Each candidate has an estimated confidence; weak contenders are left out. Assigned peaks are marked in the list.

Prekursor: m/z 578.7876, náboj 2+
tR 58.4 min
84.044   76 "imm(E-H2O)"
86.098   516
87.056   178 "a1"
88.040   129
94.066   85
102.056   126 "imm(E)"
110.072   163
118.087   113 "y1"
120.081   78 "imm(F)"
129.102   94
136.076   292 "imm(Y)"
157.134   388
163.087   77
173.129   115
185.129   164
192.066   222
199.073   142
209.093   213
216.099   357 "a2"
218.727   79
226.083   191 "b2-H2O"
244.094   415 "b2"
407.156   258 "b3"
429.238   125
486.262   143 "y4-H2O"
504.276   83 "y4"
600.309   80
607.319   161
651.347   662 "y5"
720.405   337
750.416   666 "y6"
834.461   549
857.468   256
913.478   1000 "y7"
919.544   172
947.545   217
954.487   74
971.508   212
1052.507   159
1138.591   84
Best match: NEYVFRETV [firm, 99%]
Elemental formula: C52H77N13O17 | Calculated monoisotopic mass: 1155.5560 Da | Intensity explained: 49% | Bond coverage: 5 of 8 | Source protein: tRNA N(3)-cytidine methyltransferase METTL6 (METTL6, Q8TCB7) | Residues: 241-249 | Neutral mass: 1155.561 Da

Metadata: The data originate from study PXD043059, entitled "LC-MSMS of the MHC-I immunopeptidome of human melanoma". Source organism: Homo sapiens. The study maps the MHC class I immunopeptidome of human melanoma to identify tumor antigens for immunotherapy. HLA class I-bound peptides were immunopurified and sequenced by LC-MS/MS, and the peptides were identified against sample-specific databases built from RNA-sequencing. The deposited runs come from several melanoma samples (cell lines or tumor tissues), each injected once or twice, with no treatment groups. Sample conditions: extract: MHC class I immunoprecipitated peptides. No protease was added before measurement. Data acquired on orbitrap.